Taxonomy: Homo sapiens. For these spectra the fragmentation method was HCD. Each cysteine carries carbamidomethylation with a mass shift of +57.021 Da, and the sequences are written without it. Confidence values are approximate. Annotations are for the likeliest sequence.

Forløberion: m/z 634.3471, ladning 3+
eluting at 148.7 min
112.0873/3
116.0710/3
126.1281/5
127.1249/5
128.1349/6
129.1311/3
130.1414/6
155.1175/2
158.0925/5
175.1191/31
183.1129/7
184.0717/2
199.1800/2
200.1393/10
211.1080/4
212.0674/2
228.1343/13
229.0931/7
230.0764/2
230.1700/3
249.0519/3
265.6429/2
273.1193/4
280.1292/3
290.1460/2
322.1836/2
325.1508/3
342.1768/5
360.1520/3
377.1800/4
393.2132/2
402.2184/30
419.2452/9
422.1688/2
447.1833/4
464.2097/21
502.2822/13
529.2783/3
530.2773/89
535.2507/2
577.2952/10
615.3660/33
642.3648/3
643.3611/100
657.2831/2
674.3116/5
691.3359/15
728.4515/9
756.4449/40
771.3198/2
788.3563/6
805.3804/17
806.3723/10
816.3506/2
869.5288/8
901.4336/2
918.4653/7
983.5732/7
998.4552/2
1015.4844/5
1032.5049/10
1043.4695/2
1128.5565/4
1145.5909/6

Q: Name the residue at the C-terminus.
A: Arginine, R.

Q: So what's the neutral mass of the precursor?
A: Neutral mass: 1900.019 Da; formula: (m/z − 1.00728) × 3.

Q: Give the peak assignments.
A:
175.1191: y1
290.1460: y2
377.1800: y3
464.2097: y4
577.2952: y5
691.3359: y6
805.3804: y7
918.4653: y8
1032.5049: y9
1145.5909: y10
158.0925: y1-NH3
273.1193: y2-NH3
360.1520: y3-NH3
447.1833: y4-NH3
674.3116: y6-NH3
788.3563: y7-NH3
901.4336: y8-NH3
1015.4844: y9-NH3
1128.5565: y10-NH3
342.1768: internal NLN
112.0873: imm(R-NH3)

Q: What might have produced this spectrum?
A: TKGDQLILNLNNISSDR
How sure: almost certain